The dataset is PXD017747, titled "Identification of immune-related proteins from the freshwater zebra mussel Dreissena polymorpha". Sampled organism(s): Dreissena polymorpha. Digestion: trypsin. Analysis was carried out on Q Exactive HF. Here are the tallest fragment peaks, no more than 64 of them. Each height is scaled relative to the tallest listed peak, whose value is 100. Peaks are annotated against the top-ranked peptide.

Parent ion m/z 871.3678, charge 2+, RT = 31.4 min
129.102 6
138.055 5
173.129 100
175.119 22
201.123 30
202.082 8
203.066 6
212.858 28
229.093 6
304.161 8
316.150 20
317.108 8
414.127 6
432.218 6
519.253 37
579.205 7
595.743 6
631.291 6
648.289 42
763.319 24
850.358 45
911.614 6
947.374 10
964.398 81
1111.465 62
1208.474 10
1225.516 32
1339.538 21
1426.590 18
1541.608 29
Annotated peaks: a_2 at 173.129, y_8 at 964.398, y_9 at 1111.465, y_7 at 850.358, y_5 at 648.289, y_4 at 519.253, y_10 at 1225.516, b_2 at 201.123, y_13 at 1541.608, y_6 at 763.319, y_1 at 175.119, y_11 at 1339.538, b_3 at 316.150, y_12 at 1426.590, y_10-NH3 at 1208.474, y_8-NH3 at 947.374, y_2 at 304.161, internal DSN at 317.108, internal SN at 202.082, internal DS at 203.066, y_3 at 432.218, internal NN at 229.093
Candidate sequences:
- SIDSNNFNSDESQER (high)
Calculated mass: 1740.7187 Da
Error: +1.3 ppm
Bonds covered: 13 of 14
Source protein: ADP-ribosylation factor-like protein 6-interacting protein 1 (DPMN_037026, A0A9D4MCL1)
Location: 6-20
Species: Dreissena polymorpha
Residues whose order the peaks leave open: S1-I2